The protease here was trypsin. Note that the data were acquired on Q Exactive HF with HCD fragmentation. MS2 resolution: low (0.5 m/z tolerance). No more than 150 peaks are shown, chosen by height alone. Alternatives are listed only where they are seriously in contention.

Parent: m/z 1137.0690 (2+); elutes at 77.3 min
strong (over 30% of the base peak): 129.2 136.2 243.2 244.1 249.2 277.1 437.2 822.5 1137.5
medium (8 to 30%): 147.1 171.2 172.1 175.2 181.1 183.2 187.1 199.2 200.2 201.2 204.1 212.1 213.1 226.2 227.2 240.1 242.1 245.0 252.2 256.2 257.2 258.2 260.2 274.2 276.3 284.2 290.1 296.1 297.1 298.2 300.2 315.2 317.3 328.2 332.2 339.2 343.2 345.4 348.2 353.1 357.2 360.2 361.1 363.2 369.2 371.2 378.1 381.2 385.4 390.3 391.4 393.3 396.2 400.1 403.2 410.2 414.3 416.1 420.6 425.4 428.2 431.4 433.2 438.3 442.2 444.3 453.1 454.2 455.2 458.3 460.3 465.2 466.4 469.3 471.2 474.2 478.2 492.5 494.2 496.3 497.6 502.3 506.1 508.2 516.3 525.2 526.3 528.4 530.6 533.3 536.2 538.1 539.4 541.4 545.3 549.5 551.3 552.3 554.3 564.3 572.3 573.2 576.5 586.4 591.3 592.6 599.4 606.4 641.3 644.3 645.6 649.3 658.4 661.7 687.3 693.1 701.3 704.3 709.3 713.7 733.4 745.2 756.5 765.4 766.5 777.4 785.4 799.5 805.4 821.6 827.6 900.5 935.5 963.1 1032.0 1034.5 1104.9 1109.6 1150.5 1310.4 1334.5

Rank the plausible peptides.
YIIEQGVC[Carbamidomethyl]YLVLC[Carbamidomethyl]EAAFPK
Posterior probability: 99%

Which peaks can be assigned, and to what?
129.2 = y1-H2O | 147.1 = y1 | 226.2 = y2-H2O | 244.1 = y2 | 249.2 = a2 | 277.1 = b2 | 390.3 = b3 | 391.4 = y3 | 444.3 = y4-H2O | 533.3 = y5 | 687.3 = b6-NH3 | 704.3 = b6 | 785.4 = b7-H2O or y13(2+) | 822.5 = y7 | 935.5 = y8 | 1034.5 = y9

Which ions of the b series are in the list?
b2, b3 and b6.

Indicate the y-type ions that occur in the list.
y1, y2, y3, y5, y7, y8 and y9.